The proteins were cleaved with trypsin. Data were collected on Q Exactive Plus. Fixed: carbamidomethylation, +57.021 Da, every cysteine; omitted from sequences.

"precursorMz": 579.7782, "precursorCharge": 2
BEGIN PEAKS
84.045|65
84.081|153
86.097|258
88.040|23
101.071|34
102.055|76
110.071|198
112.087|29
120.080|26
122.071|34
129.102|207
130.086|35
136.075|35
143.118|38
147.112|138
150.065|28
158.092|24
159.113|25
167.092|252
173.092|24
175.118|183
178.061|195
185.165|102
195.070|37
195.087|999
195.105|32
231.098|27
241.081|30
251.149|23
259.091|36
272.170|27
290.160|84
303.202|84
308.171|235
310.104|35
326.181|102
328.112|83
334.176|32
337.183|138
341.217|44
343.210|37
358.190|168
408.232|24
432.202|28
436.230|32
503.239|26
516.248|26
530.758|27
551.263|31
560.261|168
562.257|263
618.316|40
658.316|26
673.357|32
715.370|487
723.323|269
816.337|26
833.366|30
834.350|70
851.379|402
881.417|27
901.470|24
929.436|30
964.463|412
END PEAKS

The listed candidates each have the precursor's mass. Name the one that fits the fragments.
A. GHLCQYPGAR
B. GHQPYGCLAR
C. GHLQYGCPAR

Result: C, GHLQYGCPAR. b and y ion matches: 6 for A, 4 for B and 12 for C.

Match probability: 0.99
Annotation: {"175.118": "y1", "343.210": "y3", "503.239": "y4", "560.261": "y5", "723.323": "y6", "851.379": "y7", "964.463": "y8", "551.263": "y9++", "195.087": "b2", "308.171": "b3", "436.230": "b4", "816.337": "b7", "158.092": "y1-NH3", "326.181": "y3-NH3", "834.350": "y7-NH3", "290.160": "b3-H2O", "167.092": "a2", "408.232": "a4", "251.149": "internal HL", "84.045": "Q-NH3 immonium", "86.097": "L/I immonium", "101.071": "Q immonium", "110.071": "H immonium", "112.087": "R-NH3 immonium", "136.075": "Y immonium"}